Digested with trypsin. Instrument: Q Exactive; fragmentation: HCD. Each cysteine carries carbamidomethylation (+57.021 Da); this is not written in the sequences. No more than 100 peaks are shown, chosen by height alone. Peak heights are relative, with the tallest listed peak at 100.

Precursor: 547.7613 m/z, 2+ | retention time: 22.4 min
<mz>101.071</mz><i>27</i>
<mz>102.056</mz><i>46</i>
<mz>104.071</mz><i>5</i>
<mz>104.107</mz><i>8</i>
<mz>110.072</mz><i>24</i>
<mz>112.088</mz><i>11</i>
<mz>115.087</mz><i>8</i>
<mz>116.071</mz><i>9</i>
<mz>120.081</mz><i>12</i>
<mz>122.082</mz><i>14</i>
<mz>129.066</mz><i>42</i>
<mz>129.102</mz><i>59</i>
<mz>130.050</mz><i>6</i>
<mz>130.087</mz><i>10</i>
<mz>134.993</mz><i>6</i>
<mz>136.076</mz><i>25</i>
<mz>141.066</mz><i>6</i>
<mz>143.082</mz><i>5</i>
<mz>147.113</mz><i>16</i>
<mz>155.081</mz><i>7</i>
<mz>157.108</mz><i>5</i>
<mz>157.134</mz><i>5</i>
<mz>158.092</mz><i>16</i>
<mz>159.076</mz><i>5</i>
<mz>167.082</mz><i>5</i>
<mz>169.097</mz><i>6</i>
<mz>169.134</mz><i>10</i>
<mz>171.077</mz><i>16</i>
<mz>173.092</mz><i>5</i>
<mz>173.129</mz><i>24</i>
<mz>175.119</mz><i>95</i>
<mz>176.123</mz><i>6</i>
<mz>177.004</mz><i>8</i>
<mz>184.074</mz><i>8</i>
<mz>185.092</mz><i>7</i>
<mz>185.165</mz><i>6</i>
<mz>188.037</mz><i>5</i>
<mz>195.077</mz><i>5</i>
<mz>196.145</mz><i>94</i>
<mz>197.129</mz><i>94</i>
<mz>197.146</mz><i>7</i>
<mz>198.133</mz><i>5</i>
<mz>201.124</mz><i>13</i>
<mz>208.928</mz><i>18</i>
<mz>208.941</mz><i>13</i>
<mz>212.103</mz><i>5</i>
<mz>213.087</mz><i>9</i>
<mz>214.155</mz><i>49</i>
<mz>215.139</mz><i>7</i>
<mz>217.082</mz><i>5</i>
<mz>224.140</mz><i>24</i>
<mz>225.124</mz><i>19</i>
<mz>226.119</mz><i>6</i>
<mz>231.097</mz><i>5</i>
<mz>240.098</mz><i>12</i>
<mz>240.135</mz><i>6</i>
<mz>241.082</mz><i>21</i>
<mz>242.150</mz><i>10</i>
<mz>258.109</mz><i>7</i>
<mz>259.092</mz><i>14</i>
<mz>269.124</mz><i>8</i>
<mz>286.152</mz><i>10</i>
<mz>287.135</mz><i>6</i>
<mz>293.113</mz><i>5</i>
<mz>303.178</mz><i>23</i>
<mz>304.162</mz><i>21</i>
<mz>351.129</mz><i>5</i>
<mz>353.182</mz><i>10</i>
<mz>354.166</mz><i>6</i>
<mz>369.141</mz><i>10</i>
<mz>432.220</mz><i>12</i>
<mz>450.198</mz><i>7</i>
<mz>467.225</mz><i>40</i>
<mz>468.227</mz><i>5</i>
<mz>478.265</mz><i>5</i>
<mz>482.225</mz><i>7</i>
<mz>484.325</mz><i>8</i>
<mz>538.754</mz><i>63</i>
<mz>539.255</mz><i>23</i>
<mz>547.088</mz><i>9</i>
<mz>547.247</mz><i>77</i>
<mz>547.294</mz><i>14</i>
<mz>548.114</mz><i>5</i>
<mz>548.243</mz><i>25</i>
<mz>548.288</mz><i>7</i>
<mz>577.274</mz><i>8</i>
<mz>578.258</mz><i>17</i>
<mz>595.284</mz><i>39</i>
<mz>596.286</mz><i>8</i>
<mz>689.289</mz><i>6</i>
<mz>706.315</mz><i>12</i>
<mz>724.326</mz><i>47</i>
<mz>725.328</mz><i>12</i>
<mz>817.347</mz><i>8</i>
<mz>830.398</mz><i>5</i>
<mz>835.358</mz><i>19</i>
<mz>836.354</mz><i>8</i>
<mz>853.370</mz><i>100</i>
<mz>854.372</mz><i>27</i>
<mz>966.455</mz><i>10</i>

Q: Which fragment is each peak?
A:
175.119  y(1)
304.162  y(2)
467.225  y(3)
595.284  y(4)
724.326  y(5)
853.370  y(6)
966.455  y(7)
242.150  b(2)
157.108  y(1)-18
158.092  y(1)-17
286.152  y(2)-18
287.135  y(2)-17
450.198  y(3)-17
577.274  y(4)-18
578.258  y(4)-17
706.315  y(5)-18
835.358  y(6)-18
224.140  b(2)-18
225.124  b(2)-17
353.182  b(3)-18
354.166  b(3)-17
482.225  b(4)-18
101.071  a(1)
214.155  a(2)
538.754  prec-18^2
231.097  int(EE-28)
240.098  int(EQ-18)
241.082  int(EE-18)
258.109  int(EQ)
259.092  int(EE)
293.113  int(YE)
102.056  imm E
112.088  imm R-17
136.076  imm Y
176.123  y(1) 13C
468.227  y(3) 13C
539.255  prec-18^2 13C
596.286  y(4) 13C
725.328  y(5) 13C
836.354  y(6)-18 13C
854.372  y(6) 13C

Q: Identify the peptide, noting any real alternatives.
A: QIEEQYER
Certainty: almost certain

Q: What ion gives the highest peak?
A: That peak, m/z 853.370, is y(6): the last 6 residues (EEQYER), charge 1+.

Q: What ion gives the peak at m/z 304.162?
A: m/z 304.162, ion y(2), the last 2 residues (ER), charge 1+.